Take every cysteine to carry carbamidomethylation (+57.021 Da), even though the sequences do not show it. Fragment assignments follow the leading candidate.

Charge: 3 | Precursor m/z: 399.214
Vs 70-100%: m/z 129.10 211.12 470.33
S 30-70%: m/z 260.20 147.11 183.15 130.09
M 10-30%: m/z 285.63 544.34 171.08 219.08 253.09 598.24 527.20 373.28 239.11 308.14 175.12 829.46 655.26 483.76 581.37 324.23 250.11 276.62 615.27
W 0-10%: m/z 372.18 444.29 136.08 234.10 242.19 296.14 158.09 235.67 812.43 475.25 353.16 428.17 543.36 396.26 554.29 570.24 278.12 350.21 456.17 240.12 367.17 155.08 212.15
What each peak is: 147.11 y1 +K, 260.20 y2 +L, 373.28 y3 +L, 470.33 y4 +P, 235.67 y4^2, 829.46 y7 +CAQ, 483.76 y8^2 +H, 367.17 b4, 527.20 b5 +C, 598.24 b6 +A, 130.09 y1-NH3, 242.19 y2-H2O, 581.37 y5-NH3, 812.43 y7-NH3, 475.25 y8-NH3^2, 554.29 y10-NH3^2, 570.24 a6, 278.12 GTH-H2O internal, 296.14 GTH internal, 324.23 PLL internal, 456.17 GTHC internal
Call: AGTHCAQPLLK
Confidence: secure, 99%
Modifications: only the fixed ones
Calculated mass: 1194.6179 Da
Backbone bonds with an ion: 8 of 10
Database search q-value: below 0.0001
Source protein: Cysteine desulfurase (BruAb1_0943, Q57DH7)
Organism: Brucella abortus

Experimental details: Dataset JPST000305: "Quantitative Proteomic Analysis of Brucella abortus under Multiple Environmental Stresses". Source organism: Brucella abortus. Sample conditions: strain: 104-M; material: cells. Protease used: trypsin. Instrument = Q Exactive.